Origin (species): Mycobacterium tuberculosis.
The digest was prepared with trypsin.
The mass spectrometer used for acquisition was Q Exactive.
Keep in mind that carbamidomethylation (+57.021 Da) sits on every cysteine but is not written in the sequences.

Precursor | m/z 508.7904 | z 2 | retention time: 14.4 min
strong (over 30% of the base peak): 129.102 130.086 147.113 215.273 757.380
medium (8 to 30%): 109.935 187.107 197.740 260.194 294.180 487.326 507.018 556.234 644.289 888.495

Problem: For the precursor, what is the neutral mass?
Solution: That works out to 1015.566 Da: (m/z − 1.00728) × 2.

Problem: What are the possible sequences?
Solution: KGTQDGGLLK
ID confidence: very high
Close rivals: n/a

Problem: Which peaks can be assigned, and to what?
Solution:
129.102  y1-H2O
130.086  y1-NH3
147.113  y1
260.194  y2
487.326  y5
644.289  b7
757.380  b8
888.495  y9

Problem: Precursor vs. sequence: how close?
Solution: That is an error of 0.0 ppm, since the calculated m/z is 508.7904.

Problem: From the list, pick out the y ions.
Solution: y1, y2, y5 and y9.

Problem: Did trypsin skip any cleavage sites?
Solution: 1 left uncut: after K1.